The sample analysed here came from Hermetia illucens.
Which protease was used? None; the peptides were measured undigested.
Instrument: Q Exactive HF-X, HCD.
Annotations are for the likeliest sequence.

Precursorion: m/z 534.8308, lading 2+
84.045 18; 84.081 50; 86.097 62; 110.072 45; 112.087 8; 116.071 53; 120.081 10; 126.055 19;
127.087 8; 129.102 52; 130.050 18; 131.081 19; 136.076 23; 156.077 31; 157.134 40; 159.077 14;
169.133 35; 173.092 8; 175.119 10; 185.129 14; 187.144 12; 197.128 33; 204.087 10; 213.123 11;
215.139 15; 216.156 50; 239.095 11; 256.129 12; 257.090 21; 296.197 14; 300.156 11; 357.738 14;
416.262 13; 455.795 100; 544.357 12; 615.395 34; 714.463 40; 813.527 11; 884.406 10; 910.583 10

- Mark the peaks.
  175.119 → y1 +R
416.262 → y4 +AVA
544.357 → y5 +K
615.395 → y6 +A
714.463 → y7 +V
357.738 → y7++
813.527 → y8 +V
910.583 → y9 +P
455.795 → y9++
159.077 → b2 +SA
256.129 → b3 +P
131.081 → a2
296.197 → int(PVV)
84.081 → imm(K-NH3)
112.087 → imm(R-NH3)

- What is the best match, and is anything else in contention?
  {"SAPVVAKAVAR": "high, 99%"}

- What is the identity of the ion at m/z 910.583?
  At m/z 910.583 the ion is y9, which denotes the last 9 residues (PVVAKAVAR), charge 1+.

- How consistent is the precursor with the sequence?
  The calculated value is m/z 534.8298, and the resulting error is +1.8 ppm.

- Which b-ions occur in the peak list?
  b2 and b3.